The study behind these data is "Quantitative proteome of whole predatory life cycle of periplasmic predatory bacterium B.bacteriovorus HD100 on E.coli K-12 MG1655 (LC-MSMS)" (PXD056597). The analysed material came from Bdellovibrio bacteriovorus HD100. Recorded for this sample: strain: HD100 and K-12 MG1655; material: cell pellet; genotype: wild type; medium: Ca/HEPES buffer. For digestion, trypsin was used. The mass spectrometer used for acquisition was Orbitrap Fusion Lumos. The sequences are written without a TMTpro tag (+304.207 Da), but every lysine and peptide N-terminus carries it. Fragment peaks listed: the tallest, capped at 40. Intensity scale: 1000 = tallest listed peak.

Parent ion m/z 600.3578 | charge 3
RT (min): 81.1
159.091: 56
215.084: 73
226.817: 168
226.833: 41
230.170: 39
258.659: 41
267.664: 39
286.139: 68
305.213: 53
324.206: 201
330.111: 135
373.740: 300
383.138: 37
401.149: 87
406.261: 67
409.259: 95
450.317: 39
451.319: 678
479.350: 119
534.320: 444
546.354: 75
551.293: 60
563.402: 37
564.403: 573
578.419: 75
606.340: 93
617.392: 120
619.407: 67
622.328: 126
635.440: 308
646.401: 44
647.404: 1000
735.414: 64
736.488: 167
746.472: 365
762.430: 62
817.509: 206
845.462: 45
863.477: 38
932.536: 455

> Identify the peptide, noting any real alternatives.
* TQLVADMTALK, very strong, 99%

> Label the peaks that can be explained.
mz,ion
451.32,y1
564.40,y2
635.44,y3
736.49,y4
406.26,b1
534.32,b2
647.40,b3
746.47,b4
817.51,b5
932.54,b6
619.41,a3
286.14,VAD internal
305.21,tag ion

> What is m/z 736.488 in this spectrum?
The annotation at m/z 736.488 is y4, which stands for the last 4 residues (TALK), charge 1+.